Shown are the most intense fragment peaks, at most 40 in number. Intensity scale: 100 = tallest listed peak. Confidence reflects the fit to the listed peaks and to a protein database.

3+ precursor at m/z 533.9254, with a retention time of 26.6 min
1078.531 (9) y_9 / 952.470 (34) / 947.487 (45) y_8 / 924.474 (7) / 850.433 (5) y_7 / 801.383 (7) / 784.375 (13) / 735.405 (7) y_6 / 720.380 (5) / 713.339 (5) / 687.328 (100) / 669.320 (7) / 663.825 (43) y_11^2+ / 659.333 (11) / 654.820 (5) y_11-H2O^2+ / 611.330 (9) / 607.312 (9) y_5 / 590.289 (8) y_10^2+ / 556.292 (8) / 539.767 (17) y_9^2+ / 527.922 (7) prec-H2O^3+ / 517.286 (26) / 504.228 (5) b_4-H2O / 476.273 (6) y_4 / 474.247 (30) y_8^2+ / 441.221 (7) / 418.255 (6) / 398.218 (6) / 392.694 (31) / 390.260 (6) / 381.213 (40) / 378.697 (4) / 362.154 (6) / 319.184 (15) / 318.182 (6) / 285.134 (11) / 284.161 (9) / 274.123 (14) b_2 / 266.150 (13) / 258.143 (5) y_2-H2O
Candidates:
* C(cam)IFTMPDKMSLEK, firm
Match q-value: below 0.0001 | Source protein: Cystathionine beta-synthase (MXAN_2041, Q1DAQ3) | Protein positions: 90-102 | Observed mass: 1598.754 Da | Order taken from the database: C1-I2, S10-K13

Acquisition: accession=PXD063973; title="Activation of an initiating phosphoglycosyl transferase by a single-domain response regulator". The sample analysed here came from Myxococcus xanthus DK 1622. Conditions of this sample: strain: DK1622 background; material: cells. Digestion: trypsin. Instrument and fragmentation method: Orbitrap Exploris 480, HCD.